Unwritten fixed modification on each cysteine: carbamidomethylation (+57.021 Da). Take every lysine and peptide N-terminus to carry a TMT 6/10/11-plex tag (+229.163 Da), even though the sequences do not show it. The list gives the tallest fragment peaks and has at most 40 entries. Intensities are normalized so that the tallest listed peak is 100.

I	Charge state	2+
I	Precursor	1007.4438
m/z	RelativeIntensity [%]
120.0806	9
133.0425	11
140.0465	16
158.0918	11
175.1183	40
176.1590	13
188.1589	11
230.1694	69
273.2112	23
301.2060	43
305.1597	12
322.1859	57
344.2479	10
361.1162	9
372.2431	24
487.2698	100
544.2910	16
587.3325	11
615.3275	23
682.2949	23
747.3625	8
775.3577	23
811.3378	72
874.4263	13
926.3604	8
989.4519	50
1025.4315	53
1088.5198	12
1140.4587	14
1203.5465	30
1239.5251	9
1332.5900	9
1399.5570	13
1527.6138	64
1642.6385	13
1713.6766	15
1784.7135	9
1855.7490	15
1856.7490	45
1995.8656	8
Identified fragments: 175.1183 -> y_1 | 322.1859 -> y_2 | 682.2949 -> y_5 | 811.3378 -> y_6 | 926.3604 -> y_7 | 1025.4315 -> y_8 | 1140.4587 -> y_9 | 1239.5251 -> y_10 | 1399.5570 -> y_11 | 1527.6138 -> y_13 | 1642.6385 -> y_14 | 1713.6766 -> y_15 | 301.2060 -> b_1 | 372.2431 -> b_2 | 487.2698 -> b_3 | 544.2910 -> b_4 | 615.3275 -> b_5 | 775.3577 -> b_6 | 874.4263 -> b_7 | 989.4519 -> b_8 | 1088.5198 -> b_9 | 1203.5465 -> b_10 | 1332.5900 -> b_11 | 158.0918 -> y_1-NH3 | 305.1597 -> y_2-NH3 | 273.2112 -> a_1 | 344.2479 -> a_2 | 587.3325 -> a_5 | 747.3625 -> a_6 | 361.1162 -> internal ECA | 120.0806 -> Imm-F | 133.0425 -> Imm-C(cam) | 230.1694 -> intact tag
Ranking:
- AADGACVDVDECAEFR	99%
Formula: C79[13C]4H129N22[15N]O31S2; Error: -2.0 ppm; Bonds covered: 13 of 15; Protein match: EGF-like domain-containing protein (NEMVEDRAFT_v1g216821, A7SSL3); Taxon: Nematostella vectensis

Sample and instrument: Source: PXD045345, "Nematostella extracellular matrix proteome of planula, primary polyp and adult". Sample species: Nematostella vectensis. Sample conditions: material: decellularized mesoglea (extracellular matrix). The protein sample was treated with trypsin for digestion. The mass spectrometer was Q Exactive.